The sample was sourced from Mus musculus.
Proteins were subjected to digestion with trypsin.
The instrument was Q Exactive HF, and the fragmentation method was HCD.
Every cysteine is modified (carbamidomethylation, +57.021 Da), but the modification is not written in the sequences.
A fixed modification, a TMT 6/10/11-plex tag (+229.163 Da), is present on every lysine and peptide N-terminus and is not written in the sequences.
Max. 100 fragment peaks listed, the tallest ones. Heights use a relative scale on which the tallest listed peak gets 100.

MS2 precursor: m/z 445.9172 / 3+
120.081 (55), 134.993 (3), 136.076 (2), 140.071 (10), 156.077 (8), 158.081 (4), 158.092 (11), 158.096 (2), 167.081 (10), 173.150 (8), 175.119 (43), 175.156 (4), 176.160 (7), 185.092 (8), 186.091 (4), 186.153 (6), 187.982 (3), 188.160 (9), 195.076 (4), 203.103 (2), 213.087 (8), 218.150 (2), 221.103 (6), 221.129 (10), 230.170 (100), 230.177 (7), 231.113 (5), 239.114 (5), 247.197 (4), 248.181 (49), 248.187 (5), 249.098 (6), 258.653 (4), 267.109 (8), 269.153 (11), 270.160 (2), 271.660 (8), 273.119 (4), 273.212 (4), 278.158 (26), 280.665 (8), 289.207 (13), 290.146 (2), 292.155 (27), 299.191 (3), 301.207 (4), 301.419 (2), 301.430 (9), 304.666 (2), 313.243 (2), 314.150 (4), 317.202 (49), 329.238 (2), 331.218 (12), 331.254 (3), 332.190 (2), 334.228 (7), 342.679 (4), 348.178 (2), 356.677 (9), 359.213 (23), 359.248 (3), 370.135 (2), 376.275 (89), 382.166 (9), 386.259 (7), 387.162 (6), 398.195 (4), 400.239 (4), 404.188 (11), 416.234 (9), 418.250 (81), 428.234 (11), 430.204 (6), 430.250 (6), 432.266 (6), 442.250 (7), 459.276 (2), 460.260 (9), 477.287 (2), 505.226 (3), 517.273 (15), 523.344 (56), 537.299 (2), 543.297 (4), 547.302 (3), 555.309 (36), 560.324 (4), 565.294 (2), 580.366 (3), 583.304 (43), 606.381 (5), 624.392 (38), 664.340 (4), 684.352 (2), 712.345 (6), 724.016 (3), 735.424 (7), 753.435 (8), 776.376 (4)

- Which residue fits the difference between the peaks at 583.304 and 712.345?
  The two peaks differ by 129.041; this matches glutamate (E), residue mass 129.043.

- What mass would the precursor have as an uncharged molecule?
  The calculation (m/z − 1.00728) × 3 returns 1334.730 Da.

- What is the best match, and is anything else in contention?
  SEHETFK (prob. 99%)

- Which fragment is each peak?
  120.081 imm. F, 230.170 tag ion, 239.114 internal EH-28, 249.098 internal EH-18, 267.109 internal EH, 289.207 a1, 292.155 b3^2, 317.202 b1, 356.677 b4^2, 359.248 y1-17, 376.275 y1, 398.195 b5-18^2, 418.250 a2, 428.234 b2-18, 523.344 y2, 555.309 a3, 565.294 b3-18, 583.304 b3, 606.381 y3-18, 624.392 y3, 684.352 a4, 712.345 b4, 735.424 y4-18, 753.435 y4

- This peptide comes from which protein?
  Signal-induced proliferation-associated 1-like protein 2 (Sipa1l2, Q80TE4), residues 301 to 307.

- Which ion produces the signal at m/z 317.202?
  The annotation at m/z 317.202 is b1, which stands for the first residue (S), charge 1+.

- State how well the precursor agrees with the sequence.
  By calculation the m/z is 445.9151, which means an error of +4.6 ppm.